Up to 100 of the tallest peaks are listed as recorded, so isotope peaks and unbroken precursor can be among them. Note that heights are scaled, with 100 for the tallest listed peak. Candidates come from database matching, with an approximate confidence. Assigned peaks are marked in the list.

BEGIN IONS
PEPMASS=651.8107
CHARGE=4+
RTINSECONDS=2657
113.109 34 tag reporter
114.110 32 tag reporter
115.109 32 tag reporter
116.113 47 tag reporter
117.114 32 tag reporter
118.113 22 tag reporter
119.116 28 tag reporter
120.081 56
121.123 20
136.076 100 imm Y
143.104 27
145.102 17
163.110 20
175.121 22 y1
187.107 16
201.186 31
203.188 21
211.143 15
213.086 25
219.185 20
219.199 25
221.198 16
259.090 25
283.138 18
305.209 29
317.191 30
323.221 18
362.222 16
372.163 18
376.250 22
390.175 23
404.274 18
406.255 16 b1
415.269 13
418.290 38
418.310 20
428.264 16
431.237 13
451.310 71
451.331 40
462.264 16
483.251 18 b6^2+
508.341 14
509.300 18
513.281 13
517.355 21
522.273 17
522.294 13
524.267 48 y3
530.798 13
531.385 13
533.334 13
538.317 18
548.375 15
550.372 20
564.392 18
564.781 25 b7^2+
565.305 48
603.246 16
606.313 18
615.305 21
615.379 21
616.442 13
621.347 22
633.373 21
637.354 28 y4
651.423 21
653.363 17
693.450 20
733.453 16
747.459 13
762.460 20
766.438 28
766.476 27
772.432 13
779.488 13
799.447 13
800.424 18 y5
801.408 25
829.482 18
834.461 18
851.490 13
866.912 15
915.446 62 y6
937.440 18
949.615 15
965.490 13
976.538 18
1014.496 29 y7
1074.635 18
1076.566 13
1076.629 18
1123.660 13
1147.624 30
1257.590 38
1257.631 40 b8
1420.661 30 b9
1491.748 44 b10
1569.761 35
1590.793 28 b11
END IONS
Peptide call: (+304.21)-TLHDHGYEYAVVDYLWYR
Est. probability: 0.99
Alternative assignments: none
PTMs: an iTRAQ 8-plex tag on the N-terminus
Formula: C116[13C]7H170N29[15N]O33
Calculated mass: 2603.2752 Da
Bonds covered: 12 of 17
Source protein: Alpha-galactosidase (Ahy_B10g101837, A0A444X0K5)
Taxon: Arachis hypogaea
Observed mass: 2603.214 Da

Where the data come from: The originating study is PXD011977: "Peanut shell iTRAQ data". Sample source (organism): Arachis hypogaea. Conditions of this sample: run type: fraction series; material: shell; extract: high-pH reversed-phase peptide fraction; itraq channels: mixed treatment conditions. Enzyme: trypsin. Source instrument: TripleTOF 5600.